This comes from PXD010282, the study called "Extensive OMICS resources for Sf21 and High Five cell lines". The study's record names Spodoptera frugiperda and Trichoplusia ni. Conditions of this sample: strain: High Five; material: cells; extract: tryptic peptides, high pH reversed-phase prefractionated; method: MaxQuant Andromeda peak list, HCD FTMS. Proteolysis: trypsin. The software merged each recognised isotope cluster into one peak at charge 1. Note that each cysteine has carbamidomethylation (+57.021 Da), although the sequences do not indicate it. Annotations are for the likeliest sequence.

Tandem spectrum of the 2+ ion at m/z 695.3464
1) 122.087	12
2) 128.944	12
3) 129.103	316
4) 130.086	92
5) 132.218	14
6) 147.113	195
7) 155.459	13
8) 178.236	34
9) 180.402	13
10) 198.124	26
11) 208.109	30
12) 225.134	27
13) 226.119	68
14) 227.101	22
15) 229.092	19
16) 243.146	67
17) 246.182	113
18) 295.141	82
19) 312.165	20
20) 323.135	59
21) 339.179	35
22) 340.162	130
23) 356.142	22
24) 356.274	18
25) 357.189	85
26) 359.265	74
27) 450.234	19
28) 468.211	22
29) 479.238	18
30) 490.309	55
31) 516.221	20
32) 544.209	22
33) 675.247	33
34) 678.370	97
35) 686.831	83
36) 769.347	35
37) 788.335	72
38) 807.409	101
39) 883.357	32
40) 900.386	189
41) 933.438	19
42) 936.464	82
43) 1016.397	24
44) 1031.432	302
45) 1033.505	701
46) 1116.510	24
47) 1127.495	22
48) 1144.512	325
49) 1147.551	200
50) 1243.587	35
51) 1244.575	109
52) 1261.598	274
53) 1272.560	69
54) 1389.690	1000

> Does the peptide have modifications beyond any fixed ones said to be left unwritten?
No.

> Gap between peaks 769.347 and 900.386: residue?
The separation is 131.039, consistent with methionine (M) at residue mass 131.040.

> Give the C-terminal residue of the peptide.
Lysine, i.e. K.

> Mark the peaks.
| m/z | ion |
|---|---|
| 129.103 | y1-H2O+ |
| 130.086 | y1-NH3+ |
| 147.113 | y1+ |
| 225.134 | b2-H2O+ |
| 226.119 | b2-NH3+ |
| 227.101 | int. PE |
| 229.092 | int. NN |
| 243.146 | b2+ |
| 246.182 | y2+ |
| 339.179 | b3-H2O+ |
| 340.162 | b3-NH3+ |
| 357.189 | b3+ |
| 359.265 | y3+ |
| 490.309 | y4+ |
| 516.221 | b9++ |
| 544.209 | int. PEEGM |
| 675.247 | int. PEEGMM |
| 678.370 | y6+ |
| 686.831 | precursor-NH3++ |
| 769.347 | b7+ |
| 807.409 | y7+ |
| 883.357 | b8-NH3+ |
| 900.386 | b8+ |
| 936.464 | y8+ |
| 1031.432 | b9+ |
| 1033.505 | y9+ |
| 1127.495 | b10-NH3+ |
| 1144.512 | b10+ |
| 1147.551 | y10+ |
| 1243.587 | b11+ |
| 1244.575 | y11-NH3+ |
| 1261.598 | y11+ |
| 1389.690 | precursor+ |

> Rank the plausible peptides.
KNNPEEGMMLVK 0.99